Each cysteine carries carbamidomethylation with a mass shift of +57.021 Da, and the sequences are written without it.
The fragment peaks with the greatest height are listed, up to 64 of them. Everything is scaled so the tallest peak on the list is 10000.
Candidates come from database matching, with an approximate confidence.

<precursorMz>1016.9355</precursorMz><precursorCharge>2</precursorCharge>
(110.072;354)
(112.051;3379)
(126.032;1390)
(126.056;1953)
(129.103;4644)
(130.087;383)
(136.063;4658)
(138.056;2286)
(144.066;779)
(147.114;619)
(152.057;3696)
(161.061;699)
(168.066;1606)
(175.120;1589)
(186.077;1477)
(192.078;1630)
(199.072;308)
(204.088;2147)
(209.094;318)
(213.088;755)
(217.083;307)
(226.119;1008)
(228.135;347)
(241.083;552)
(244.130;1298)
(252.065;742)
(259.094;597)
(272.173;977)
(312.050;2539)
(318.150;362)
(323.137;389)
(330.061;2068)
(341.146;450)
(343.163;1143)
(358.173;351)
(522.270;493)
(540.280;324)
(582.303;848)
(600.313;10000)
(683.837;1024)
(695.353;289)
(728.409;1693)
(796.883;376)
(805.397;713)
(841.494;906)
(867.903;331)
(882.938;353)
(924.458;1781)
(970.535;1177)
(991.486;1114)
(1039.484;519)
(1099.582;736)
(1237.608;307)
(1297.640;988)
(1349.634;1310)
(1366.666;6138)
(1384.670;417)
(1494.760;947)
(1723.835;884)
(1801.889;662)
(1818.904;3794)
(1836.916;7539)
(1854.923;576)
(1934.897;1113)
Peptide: INDKS(+79.97)S(+79.97)EEELKPSGSPR
ID confidence: confident
Lower-ranked matches: none close
Mods: phosphorylation on S5 and phosphorylation on S6
Elemental formula: C77H131N23O37P2
Calculated mass: 2031.8551 Da
Precursor error: +0.6 ppm
Backbone bonds with an ion: 9 of 16
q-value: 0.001
Interpreted peaks:
  175.120 y1
  228.135 b2
  272.173 y2
  343.163 b3
  358.173 int NDK
  540.280 b5-H3PO4
  582.303 y6-H2O
  600.313 y6
  728.409 y7
  841.494 y8
  970.535 y9
  1099.582 y10
  1297.640 y12-H3PO4

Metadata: Material from Exaiptasia diaphana was analysed. The sample: material: whole anemones; extract: TiO2 phosphopeptide enrichment after high pH fractionation. The protein sample was treated with trypsin for digestion. Fragments with a clear isotope pattern were recalculated as singly charged ions.